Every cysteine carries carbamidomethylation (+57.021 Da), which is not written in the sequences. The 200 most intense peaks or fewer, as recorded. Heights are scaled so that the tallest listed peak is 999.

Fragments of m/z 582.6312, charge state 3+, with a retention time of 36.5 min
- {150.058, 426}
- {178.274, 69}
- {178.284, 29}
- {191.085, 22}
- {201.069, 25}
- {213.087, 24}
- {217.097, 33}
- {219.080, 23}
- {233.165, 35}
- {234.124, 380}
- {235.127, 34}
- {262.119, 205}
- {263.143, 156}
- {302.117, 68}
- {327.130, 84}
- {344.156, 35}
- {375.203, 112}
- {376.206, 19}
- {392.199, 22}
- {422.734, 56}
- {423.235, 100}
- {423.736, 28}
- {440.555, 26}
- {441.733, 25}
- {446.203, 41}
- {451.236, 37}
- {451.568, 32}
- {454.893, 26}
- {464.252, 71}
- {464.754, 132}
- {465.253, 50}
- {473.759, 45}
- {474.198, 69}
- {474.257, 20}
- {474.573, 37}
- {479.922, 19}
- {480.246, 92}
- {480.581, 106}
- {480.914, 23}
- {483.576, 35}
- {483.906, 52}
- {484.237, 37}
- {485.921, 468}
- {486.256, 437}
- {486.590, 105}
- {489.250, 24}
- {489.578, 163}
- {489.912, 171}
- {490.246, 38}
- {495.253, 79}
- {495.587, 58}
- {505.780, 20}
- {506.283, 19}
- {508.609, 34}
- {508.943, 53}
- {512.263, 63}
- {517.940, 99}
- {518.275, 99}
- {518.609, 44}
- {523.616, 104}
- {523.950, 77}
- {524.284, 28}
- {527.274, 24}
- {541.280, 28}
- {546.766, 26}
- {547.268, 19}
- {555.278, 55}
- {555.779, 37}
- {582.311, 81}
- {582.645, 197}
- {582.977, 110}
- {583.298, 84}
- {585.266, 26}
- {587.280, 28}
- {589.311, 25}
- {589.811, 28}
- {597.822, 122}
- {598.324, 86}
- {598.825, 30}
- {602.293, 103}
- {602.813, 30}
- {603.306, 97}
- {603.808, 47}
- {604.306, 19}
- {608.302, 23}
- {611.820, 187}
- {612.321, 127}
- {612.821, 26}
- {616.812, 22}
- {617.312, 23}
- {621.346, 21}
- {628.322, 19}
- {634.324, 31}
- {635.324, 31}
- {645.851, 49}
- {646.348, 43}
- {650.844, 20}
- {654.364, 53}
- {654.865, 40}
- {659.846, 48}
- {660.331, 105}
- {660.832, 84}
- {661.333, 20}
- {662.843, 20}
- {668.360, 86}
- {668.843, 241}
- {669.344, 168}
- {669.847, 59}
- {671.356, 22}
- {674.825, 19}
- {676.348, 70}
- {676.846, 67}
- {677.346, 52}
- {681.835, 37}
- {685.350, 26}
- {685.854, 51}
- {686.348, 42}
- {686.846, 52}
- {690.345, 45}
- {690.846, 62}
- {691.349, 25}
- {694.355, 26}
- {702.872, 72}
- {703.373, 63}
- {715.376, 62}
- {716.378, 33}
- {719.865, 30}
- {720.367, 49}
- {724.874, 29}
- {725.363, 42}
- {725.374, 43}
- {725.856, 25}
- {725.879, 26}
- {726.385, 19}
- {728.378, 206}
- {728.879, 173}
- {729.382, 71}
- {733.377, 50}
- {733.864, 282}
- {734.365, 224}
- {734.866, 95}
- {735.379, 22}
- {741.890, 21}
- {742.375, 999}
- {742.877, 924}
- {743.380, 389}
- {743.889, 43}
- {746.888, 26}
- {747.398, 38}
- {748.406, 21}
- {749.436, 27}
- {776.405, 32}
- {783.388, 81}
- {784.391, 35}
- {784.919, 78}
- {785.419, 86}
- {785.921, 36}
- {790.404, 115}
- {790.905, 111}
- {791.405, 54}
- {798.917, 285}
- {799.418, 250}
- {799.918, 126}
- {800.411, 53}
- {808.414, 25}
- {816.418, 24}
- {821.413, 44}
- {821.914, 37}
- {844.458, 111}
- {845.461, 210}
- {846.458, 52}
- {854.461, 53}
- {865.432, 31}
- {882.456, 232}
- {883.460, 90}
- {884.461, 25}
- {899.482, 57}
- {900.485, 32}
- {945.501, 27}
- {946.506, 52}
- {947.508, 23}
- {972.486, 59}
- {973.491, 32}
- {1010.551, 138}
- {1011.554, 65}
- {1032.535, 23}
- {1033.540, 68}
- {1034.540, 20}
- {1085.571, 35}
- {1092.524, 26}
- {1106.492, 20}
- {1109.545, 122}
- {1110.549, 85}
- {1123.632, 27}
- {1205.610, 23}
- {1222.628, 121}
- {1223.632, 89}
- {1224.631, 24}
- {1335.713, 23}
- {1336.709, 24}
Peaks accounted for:
- 150.058: y1 +M
- 263.143: y2 +L
- 816.418: y13^2
- 262.119: b2 +NF
- 375.203: b3 +I
- 512.263: b4 +H
- 668.360: b5 +R
- 783.388: b6 +D
- 392.199: b6^2
- 882.456: b7 +V
- 441.733: b7^2
- 1010.551: b8 +K
- 505.780: b8^2
- 1222.628: b10 +PD
- 611.820: b10^2
- 668.843: b11^2 +N
- 742.375: b12^2 +F
- 798.917: b13^2 +L
- 865.432: b7-NH3
- 1205.610: b10-NH3
- 602.813: b10-H2O^2
- 603.306: b10-NH3^2
- 660.331: b11-NH3^2
- 733.377: b12-H2O^2
- 733.864: b12-NH3^2
- 790.404: b13-NH3^2
- 234.124: a2
- 854.461: a7
- 213.087: int(PD)
- 327.130: int(PDN)
- 474.198: int(PDNF)
- 587.280: int(PDNFL)
- 235.127: a2 isotope
- 376.206: b3 isotope
- 506.283: b8^2 isotope
- 603.808: b10-NH3^2 isotope
- 604.306: b10-NH3^2 2nd isotope
- 612.321: b10^2 isotope
- 612.821: b10^2 2nd isotope
- 660.832: b11-NH3^2 isotope
- 661.333: b11-NH3^2 2nd isotope
- 669.344: b11^2 isotope
- 669.847: b11^2 2nd isotope
- 734.365: b12-NH3^2 isotope
- 734.866: b12-NH3^2 2nd isotope
- 742.877: b12^2 isotope
- 743.380: b12^2 2nd isotope
- 784.391: b6 isotope
- 790.905: b13-NH3^2 isotope
- 791.405: b13-NH3^2 2nd isotope
- 799.418: b13^2 isotope
- 799.918: b13^2 2nd isotope
- 883.460: b7 isotope
- 884.461: b7 2nd isotope
- 1011.554: b8 isotope
- 1223.632: b10 isotope
- 1224.631: b10 2nd isotope
Hits:
1. NFIHRDVKPDNFLM [confident, 99%]
Calculated mass: 1744.8719 Da | Precursor mass error: -0.1 ppm | Matched intensity: 49% | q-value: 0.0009 | Neutral mass: 1744.872 Da | Cleavage: one end was not made by the enzyme | Order not fixed by the main ion series: P9-D10

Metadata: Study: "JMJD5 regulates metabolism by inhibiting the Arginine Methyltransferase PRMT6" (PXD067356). The study's record names Homo sapiens and Mus musculus. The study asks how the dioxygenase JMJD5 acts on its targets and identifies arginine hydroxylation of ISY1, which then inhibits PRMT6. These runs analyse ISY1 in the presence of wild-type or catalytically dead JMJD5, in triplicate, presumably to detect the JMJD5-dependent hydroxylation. Sample conditions: genotype: JMJD5 catalytically dead mutant. The protein sample was treated with trypsin for digestion. Instrument: Orbitrap Fusion Lumos; fragmentation: HCD.